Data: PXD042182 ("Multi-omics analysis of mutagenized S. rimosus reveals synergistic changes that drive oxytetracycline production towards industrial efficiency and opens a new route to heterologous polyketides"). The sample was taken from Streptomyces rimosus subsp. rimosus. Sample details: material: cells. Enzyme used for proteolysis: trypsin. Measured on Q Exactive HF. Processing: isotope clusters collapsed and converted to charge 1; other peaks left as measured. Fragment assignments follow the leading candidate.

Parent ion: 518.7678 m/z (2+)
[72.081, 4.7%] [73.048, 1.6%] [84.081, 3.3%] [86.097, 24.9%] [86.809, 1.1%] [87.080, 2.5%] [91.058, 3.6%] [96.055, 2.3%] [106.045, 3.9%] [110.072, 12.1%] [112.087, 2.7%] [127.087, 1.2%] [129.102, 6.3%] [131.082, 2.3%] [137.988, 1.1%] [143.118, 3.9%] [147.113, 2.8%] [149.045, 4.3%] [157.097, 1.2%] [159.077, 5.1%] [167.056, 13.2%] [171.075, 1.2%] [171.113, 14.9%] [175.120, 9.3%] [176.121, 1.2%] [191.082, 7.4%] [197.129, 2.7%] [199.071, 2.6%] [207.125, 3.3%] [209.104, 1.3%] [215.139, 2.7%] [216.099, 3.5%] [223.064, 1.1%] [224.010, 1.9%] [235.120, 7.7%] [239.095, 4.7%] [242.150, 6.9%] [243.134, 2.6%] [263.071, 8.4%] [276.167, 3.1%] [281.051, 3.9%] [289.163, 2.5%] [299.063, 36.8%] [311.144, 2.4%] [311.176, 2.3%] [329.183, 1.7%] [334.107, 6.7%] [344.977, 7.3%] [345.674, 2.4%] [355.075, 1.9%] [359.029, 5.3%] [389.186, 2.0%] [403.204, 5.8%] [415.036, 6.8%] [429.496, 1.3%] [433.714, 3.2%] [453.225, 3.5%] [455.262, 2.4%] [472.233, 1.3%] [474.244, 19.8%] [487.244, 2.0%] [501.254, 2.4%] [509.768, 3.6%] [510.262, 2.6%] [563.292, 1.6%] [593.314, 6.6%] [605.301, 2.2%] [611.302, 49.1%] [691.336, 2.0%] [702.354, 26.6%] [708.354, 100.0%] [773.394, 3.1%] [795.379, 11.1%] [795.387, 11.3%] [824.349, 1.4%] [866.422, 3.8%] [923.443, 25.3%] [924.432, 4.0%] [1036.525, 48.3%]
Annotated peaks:
| m/z | ion |
|---|---|
| 86.097 | imm(L/I) |
| 110.072 | imm(H) |
| 112.087 | imm(R-NH3) |
| 131.082 | internal AS-CO |
| 143.118 | a2 |
| 159.077 | internal AS |
| 171.113 | b2 |
| 175.120 | y1 |
| 176.121 | y1 iso1 |
| 207.125 | internal PH-CO |
| 209.104 | internal HA |
| 216.099 | internal GAS |
| 235.120 | internal PH |
| 242.150 | b3 |
| 289.163 | y3 |
| 311.176 | b4-H2O |
| 329.183 | b4 |
| 389.186 | y8-H2O^2 |
| 403.204 | y4 |
| 433.714 | y9^2 |
| 453.225 | y10-H2O^2 |
| 474.244 | y5 |
| 509.768 | precursor-H2O^2 |
| 510.262 | precursor-NH3^2 |
| 563.292 | b6 |
| 611.302 | y6 |
| 691.336 | y7-NH3 |
| 708.354 | y7 |
| 795.387 | y8 |
| 866.422 | y9 |
| 923.443 | y10 |
| 1036.525 | precursor |
Ranked matches: {"LGASPHANGGR": 0.99}
Modified residues: none
Molecular formula: C42H69N17O14
Precursor error: +0.1 ppm
Protein match: Probable phosphoketolase (xfp, A0ABY3YVD1)
Protein positions: 358-368
Protein's organism: Streptomyces rimosus
Neutral mass: 1035.521 Da
Stretches of unproven order: none